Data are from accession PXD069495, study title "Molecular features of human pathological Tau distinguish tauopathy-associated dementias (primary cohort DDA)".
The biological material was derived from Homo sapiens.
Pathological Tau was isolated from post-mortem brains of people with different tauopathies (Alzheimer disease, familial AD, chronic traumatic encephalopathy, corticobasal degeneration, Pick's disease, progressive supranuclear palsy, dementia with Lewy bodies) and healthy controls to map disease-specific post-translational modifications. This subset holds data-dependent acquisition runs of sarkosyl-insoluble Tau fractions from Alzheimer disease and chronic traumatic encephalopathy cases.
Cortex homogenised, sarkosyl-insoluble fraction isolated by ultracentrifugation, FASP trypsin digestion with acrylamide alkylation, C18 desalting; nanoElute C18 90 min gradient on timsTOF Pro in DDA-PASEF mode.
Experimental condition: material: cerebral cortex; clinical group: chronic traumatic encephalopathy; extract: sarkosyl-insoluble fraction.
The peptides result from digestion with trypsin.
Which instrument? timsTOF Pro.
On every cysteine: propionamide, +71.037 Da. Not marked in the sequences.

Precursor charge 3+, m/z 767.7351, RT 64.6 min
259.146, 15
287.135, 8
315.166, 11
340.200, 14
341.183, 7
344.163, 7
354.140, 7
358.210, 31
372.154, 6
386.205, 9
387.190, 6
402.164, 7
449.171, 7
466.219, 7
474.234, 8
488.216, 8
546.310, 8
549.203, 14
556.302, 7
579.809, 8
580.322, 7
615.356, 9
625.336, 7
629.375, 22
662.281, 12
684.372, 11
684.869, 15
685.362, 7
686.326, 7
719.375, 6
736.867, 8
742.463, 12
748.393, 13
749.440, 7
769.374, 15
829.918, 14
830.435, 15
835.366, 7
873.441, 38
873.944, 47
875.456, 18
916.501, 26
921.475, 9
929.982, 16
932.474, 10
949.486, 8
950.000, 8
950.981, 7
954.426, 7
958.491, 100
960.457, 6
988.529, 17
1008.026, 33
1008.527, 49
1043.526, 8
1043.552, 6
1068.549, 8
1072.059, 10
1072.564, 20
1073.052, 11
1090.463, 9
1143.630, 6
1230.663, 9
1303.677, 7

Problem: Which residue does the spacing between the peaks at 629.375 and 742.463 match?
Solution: Peak-to-peak difference 113.088; matches leucine or isoleucine (L/I), residue mass 113.084.

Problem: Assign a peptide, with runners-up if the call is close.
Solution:
1) ASGAVGLSYGAHSNLCINQLVR: very high, 99%

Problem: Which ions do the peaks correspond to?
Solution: {"958.491": "y17++", "1008.527": "y18++ M+1", "873.944": "y15++ M+1", "873.441": "y15++", "1008.026": "y18++", "358.210": "a5", "916.501": "y7", "629.375": "y5", "1072.564": "y20++ M+1", "929.982": "y16++", "684.869": "y11++ M+1", "829.918": "y14++", "748.393": "y13++", "742.463": "y6", "315.166": "int(SNL)", "684.372": "y11++", "1072.059": "y20++", "386.205": "b5", "1230.663": "y10", "921.475": "y16-NH3++", "287.135": "b4", "949.486": "y17-H2O++", "556.302": "b7", "625.336": "b8-H2O", "1143.630": "y9", "1043.552": "y19++"}

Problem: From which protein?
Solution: Isovaleryl-CoA dehydrogenase, mitochondrial (IVD, P26440), residues 121 to 142.

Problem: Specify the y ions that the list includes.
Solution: y5, y6, y7, y9, y10, y11, y13, y14, y15, y16, y17, y18, y19 and y20.